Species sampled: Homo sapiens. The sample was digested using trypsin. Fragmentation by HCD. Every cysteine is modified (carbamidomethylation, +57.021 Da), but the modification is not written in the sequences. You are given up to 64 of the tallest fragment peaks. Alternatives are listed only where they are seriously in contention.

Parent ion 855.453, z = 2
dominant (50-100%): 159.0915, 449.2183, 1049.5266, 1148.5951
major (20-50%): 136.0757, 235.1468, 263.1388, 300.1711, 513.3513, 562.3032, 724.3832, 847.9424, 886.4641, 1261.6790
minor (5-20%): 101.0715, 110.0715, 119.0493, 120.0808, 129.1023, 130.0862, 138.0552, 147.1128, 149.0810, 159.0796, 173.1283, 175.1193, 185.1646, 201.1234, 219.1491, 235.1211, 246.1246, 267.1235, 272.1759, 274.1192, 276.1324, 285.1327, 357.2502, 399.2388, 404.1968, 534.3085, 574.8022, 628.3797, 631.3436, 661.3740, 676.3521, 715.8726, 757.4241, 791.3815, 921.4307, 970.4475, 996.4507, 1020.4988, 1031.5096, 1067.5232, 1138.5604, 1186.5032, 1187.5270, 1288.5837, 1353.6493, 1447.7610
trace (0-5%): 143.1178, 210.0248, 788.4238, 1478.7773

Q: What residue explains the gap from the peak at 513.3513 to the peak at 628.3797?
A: The gap equals 115.0284 and corresponds to aspartate (D), which has a residue mass of 115.0269.

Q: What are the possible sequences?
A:
#1 YVWLVYEQ(deam)DRPLK (very high)

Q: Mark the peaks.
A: 129.10 y1-H2O; 130.09 y1-NH3; 136.08 Imm-Y; 147.11 y1; 159.09 Imm-W; 235.15 a2; 263.14 b2; 272.18 int WL-CO; 300.17 int WL; 357.25 y3; 399.24 int VWL; 449.22 b3; 513.35 y4; 534.31 a4; 562.30 b4; 574.80 y9^2; 628.38 y5; 631.34 y10^2; 661.37 b5; 715.87 y11-NH3^2; 724.38 y11^2; 757.42 y6; 886.46 y7; 1031.51 y8-H2O; 1049.53 y8; 1148.60 y9; 1261.68 y10; 1353.65 b10; 1447.76 y11

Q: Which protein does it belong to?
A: Phosphatidylethanolamine-binding protein 1 (PEBP1, P30086), residues 120 to 132.